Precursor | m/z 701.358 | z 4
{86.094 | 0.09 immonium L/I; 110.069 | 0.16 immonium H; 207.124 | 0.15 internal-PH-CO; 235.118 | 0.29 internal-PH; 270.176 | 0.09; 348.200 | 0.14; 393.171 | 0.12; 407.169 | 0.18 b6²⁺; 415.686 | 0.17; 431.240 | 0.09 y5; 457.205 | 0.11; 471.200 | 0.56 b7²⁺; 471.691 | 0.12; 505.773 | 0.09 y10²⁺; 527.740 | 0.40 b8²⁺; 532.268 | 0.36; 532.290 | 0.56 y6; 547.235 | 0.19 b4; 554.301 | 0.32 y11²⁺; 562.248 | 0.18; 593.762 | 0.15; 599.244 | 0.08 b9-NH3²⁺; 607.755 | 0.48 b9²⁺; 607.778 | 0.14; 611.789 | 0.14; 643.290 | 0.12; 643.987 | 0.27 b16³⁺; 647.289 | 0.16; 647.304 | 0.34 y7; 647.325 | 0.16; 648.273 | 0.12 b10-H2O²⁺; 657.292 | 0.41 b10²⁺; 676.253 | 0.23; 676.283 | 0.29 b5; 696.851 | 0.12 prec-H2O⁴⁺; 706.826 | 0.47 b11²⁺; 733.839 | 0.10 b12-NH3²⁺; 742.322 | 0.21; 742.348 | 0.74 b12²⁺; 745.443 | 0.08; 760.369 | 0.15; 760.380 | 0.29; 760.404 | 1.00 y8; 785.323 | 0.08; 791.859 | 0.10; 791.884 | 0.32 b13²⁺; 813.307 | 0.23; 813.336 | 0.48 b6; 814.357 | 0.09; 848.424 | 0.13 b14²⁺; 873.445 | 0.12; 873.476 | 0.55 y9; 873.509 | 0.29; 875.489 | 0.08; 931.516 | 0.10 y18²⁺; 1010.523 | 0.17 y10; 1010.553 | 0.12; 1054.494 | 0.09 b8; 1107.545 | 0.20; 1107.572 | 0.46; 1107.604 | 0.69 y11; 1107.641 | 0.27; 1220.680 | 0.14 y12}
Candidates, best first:
#1 RTC(+57.02)EEHQLC(+57.02)VVAVLPHILDTGAAGR, 99%
Modifications: carbamidomethylation on C3 and carbamidomethylation on C9 | Elemental formula: C118H196N38O37S2 | Calculated mass: 2801.4065 Da | Intensity explained: 66% | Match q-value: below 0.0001 | Protein: Protein disulfide-isomerase A6 (PDIA6, Q15084)

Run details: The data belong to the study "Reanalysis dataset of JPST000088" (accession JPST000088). Source organism: Homo sapiens. Enzyme used for proteolysis: trypsin. Instrument: TripleTOF 5600.